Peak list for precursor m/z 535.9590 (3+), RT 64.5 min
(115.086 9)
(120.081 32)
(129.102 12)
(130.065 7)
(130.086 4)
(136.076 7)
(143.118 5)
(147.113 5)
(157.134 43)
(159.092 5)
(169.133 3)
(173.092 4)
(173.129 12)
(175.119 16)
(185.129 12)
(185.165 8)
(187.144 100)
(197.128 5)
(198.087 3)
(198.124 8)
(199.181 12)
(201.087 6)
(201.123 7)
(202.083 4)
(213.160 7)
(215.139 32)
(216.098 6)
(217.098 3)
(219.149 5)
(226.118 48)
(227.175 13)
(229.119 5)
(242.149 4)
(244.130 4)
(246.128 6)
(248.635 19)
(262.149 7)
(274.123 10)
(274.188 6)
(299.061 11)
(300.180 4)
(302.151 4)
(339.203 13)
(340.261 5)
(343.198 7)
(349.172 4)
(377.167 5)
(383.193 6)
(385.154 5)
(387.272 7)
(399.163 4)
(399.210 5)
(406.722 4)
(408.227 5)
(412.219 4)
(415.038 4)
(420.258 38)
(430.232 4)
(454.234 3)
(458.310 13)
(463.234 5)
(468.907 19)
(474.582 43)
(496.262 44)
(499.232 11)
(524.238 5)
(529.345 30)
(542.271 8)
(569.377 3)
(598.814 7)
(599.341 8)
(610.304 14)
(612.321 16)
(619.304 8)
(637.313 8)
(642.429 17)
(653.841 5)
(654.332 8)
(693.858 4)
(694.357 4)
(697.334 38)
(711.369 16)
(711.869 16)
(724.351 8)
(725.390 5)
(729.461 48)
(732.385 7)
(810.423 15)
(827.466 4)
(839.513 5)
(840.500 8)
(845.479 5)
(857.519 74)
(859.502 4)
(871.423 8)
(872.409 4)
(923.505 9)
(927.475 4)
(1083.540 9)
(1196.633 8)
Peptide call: ALPQIC(+57.02)LLSNPHSR - 0.99
Mods: carbamidomethylation on C6
Elemental formula: C69H116N22O20S
Calculated mass: 1604.8457 Da
Mass error: +5.9 ppm
Explained intensity: 31%
Species: Mus musculus
Neutral mass: 1604.855 Da
Order not fixed by the main ion series: A1-L2, P3-Q4
Fragment matches: 157.13 a2, 175.12 y1, 185.13 b2, 248.64 y4 2+, 262.15 y2, 339.20 LPQ internal, 349.17 y6 2+, 399.21 y3, 412.22 LSNP internal, 474.58 y12 3+, 496.26 y4, 499.23 PQIC(+57.02) internal, 542.27 y9 2+, 598.81 y10 2+, 610.30 y5, 612.32 PQIC(+57.02)L internal, 653.84 y11-H2O 2+, 654.33 y11-NH3 2+, 697.33 y6, 711.37 y12 2+, 711.87 y12 2+ isotope, 810.42 y7, 923.51 y8, 1083.54 y9

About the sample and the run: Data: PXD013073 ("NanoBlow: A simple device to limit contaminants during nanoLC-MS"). Taxon: Mus musculus. Experimental condition: material: brain tryptic digest; dose: 100 ng peptide injected. The peptides come from proteins digested with trypsin. Spectra were acquired by HCD fragmentation; the instrument was Q Exactive.